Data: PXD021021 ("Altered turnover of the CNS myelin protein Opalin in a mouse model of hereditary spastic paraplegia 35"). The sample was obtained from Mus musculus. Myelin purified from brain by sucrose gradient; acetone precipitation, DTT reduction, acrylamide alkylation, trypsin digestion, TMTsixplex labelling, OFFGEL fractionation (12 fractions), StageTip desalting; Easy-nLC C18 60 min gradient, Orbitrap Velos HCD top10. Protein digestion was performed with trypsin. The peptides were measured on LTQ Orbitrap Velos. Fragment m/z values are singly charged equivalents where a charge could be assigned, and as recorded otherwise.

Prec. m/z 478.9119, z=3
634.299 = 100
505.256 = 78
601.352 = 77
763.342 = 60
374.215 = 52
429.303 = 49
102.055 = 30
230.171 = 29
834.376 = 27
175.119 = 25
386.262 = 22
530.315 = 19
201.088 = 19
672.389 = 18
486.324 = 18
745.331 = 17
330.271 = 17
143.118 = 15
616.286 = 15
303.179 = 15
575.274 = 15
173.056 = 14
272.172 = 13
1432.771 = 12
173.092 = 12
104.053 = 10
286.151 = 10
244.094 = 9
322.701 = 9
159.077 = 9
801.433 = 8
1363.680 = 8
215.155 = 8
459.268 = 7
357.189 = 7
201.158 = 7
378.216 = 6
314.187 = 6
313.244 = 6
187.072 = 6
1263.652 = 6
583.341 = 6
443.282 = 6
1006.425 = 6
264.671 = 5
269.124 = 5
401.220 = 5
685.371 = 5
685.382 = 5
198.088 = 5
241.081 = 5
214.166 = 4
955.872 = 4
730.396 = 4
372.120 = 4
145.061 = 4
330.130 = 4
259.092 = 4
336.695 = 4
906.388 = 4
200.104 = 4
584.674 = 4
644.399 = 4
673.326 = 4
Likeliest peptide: AK[TMT6plex]GDAEEMAQR, 99%
PTMs: a TMT 6/10/11-plex tag on K2 | Cleavages seen: 10 of 10 | Protein match: Band 4.1-like protein 2 (Epb41l2, O70318) | Taxon: Mus musculus | Measured neutral mass: 1433.714 Da | Residues the ladder does not order: none
Fragment matches:
ion	m/z
immonium E	102.055
immonium M	104.053
internal GD-CO	145.061
internal DA-CO	159.077
internal GD	173.056
internal AE-CO	173.092
y1	175.119
internal DA	187.072
internal AQ	200.104
internal AE	201.088
b2^2	215.155
tag ion	230.171
internal EE-H2O	241.081
internal GDA	244.094
internal EE	259.092
y2-NH3	286.151
y2	303.179
internal AEE	330.130
b5^2	336.695
y3-NH3	357.189
y3	374.215
b6^2	401.220
b2	429.303
b3	486.324
y4	505.256
internal K[TMT6plex]GD	530.315
b4-H2O	583.341
b4	601.352
y5-H2O	616.286
y5	634.299
b5	672.389
y6-H2O	745.331
y6	763.342
b6	801.433
y7	834.376
y9	1006.425
y10	1363.680